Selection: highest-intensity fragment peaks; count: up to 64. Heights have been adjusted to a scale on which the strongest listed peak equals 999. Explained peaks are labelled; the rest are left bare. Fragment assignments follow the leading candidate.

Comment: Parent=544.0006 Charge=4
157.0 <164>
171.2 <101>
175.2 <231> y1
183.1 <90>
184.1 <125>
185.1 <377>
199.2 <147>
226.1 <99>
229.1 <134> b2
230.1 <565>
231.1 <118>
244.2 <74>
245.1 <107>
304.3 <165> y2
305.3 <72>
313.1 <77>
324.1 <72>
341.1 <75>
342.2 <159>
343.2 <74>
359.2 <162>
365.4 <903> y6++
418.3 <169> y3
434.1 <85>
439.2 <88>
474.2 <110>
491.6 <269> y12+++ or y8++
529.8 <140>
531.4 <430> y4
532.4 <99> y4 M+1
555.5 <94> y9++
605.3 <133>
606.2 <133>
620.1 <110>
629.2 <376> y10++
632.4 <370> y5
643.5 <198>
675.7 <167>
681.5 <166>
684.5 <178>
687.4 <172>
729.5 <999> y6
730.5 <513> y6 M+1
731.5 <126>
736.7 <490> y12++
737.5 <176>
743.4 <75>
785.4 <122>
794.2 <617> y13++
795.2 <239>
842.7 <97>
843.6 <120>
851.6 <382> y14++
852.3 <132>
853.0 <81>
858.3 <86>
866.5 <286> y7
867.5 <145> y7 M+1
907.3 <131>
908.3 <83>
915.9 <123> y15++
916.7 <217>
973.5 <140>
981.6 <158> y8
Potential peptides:
1. IN(+0.98)NEDN(+0.98)SQFKDHPTLNER, 0.40
2. IN(+0.98)NEDNSQ(+0.98)FKDHPTLNER, 0.20
3. INN(+0.98)EDN(+0.98)SQFKDHPTLNER, 0.15
4. INNEDN(+0.98)SQ(+0.98)FKDHPTLNER, 0.10
5. other, 0.15
The site of the modification is ambiguous.
Protein: Serine/threonine-protein kinase tousled-like 1 (TLK1, Q9UKI8)
Organism: Homo sapiens
Precursor neutral mass: 2171.973 Da

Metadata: The analysed material came from Homo sapiens. The sample: strain: HEK293T; material: cells; treatment: tandem affinity purification with SFB-TLK1 bait; extract: streptavidin and S-protein affinity purified complexes. The peptides result from digestion with trypsin. Spectrometer: Orbitrap Fusion Lumos. The fragment scans are low resolution (about ±0.5 m/z).